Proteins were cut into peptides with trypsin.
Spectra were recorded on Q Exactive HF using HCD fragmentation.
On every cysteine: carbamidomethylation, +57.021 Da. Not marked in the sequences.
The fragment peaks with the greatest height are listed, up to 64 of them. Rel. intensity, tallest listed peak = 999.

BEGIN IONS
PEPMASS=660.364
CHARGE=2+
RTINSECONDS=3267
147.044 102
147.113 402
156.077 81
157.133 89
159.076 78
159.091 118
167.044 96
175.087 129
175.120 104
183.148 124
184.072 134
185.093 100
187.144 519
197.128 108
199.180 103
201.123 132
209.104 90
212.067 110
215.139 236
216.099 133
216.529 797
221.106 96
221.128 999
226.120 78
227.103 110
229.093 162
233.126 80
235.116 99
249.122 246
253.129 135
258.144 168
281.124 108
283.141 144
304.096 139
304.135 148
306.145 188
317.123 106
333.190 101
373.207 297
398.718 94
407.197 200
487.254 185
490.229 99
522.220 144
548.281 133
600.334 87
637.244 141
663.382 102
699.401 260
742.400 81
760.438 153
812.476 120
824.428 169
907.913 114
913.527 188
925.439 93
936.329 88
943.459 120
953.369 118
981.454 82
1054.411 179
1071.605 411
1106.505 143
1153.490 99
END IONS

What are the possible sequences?
TFGTTIVINPEK [99%]

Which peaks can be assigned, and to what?
147.11 (y(1) +K), 373.21 (y(3) +PE), 487.25 (y(4) +N), 600.33 (y(5) +I), 699.40 (y(6) +V), 812.48 (y(7) +I), 913.53 (y(8) +T), 1071.61 (y(10) +GT), 249.12 (b(2) +TF), 306.15 (b(3) +G), 407.20 (b(4) +T), 258.14 (y(2)-H2O), 490.23 (b(5)-H2O), 221.13 (a(2))